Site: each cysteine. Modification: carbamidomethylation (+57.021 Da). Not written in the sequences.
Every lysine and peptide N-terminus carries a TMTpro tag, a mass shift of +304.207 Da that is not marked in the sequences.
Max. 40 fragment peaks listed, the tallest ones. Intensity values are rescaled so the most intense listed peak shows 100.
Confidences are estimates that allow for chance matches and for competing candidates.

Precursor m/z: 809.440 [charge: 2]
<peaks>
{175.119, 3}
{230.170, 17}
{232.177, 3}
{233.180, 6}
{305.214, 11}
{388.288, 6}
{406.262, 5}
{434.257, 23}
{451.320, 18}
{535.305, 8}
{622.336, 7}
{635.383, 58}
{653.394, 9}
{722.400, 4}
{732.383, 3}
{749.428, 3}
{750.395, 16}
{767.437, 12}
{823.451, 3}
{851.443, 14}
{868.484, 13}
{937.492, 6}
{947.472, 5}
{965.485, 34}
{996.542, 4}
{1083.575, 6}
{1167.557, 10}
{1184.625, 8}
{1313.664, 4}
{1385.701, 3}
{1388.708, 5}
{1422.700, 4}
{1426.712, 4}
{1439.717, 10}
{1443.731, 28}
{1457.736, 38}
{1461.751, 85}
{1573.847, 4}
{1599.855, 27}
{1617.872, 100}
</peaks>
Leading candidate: ETSQTNW[+15.9949]K, 0.90
Modified residues: oxidation on W7
Monoisotopic mass: 1616.8655 Da
Bond coverage: 7 of 7
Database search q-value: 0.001
Species: Python bivittatus
Order taken from the database: none
Peak labels:
1617.872: parent
635.383: y2-H2O
965.485: b6
434.257: b1
451.320: y1
750.395: b4
851.443: b5
868.484: y4
767.437: y3
305.214: intact tag
1167.557: b7
653.394: y2
1184.625: y7
535.305: b2
622.336: b3
1083.575: y6
937.492: a6
947.472: b6-H2O
406.262: a1
722.400: a4
996.542: y5
823.451: a5
749.428: y3-H2O
732.383: b4-H2O

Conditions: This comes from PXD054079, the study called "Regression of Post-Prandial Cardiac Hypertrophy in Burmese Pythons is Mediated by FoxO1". Taxon: Python bivittatus. The sample: material: heart ventricle tissue; mixed: pooled feeding timepoints (TMT multiplex). The digesting enzyme was trypsin. The instrument in this experiment was Q Exactive HF-X. These are deconvoluted peaks, so an ion of higher charge, the precursor included, can appear at its 1+ m/z.